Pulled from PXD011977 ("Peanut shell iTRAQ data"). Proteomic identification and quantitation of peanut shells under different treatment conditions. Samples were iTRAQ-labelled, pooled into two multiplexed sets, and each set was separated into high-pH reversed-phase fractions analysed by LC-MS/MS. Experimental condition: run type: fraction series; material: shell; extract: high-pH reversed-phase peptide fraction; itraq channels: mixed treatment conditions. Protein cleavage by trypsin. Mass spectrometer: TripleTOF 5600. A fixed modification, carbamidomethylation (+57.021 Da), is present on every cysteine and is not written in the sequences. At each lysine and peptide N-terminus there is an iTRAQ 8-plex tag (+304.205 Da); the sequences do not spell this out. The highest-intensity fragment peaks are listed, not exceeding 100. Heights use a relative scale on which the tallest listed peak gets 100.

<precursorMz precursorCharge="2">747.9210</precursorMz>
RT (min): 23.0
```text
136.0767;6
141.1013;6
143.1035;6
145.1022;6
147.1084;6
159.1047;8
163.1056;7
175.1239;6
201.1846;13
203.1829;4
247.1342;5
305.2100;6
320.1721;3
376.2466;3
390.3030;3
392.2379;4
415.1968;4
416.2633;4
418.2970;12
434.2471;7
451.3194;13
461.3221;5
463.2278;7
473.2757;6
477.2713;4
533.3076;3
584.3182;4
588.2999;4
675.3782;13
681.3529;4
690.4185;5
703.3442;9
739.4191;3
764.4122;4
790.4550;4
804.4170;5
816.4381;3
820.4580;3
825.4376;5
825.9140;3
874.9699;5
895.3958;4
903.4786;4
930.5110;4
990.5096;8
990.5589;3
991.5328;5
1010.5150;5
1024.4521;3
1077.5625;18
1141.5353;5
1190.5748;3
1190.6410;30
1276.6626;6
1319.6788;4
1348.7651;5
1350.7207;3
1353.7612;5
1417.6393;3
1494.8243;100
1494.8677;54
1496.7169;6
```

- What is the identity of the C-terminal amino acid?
  Arginine, i.e. R.

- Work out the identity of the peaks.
  * 463.2278 = y5
* 675.3782 = y7
* 804.4170 = y8
* 903.4786 = y9
* 990.5096 = y10
* 1077.5625 = y11
* 418.2970 = b1
* 820.4580 = b5
* 390.3030 = a1
* 739.4191 = precursor-17^2
* 305.2100 = cleaved tag

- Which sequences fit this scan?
  ISSVELVGSGSR
How sure: 0.99

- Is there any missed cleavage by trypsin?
  Missed sites: 0.

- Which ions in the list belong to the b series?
  b1 and b5.

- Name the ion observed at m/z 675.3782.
  That's y7 at m/z 675.3782, in other words the last 7 residues (LVGSGSR), charge 1+.